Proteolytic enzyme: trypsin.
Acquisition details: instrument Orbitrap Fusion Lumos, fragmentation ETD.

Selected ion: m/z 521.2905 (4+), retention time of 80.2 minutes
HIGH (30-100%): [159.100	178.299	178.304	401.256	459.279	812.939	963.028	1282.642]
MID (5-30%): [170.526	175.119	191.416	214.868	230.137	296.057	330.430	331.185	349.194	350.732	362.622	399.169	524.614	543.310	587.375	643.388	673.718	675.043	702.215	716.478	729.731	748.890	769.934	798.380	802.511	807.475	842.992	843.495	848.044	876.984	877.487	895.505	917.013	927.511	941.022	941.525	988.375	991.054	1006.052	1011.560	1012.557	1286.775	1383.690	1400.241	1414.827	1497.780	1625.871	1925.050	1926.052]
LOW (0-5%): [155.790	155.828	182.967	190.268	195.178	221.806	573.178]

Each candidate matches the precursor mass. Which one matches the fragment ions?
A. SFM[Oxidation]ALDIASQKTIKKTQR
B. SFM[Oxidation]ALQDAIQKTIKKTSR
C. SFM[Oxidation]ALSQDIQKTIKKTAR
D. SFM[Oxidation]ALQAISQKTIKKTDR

C: SFM[Oxidation]ALSQDIQKTIKKTAR.

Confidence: 0.99
Explained peaks: [(159.10, "z1"), (175.12, "y1"), (230.14, "z2"), (331.19, "z3"), (350.73, "z6++"), (399.17, "c3"), (401.26, "z7++"), (459.28, "z4"), (587.38, "z5"), (643.39, "z11++"), (716.48, "y6"), (748.89, "c13++"), (798.38, "c7"), (802.51, "z7+H"), (807.48, "z14++"), (812.94, "c14++"), (842.99, "z15++"), (843.50, "z15++ isotope"), (876.98, "c15++"), (877.49, "c15++ isotope"), (927.51, "c16++"), (963.03, "c17++"), (1282.64, "c11"), (1286.78, "z11+H"), (1383.69, "c12"), (1414.83, "z12+H"), (1925.05, "c17"), (1926.05, "c17 isotope")]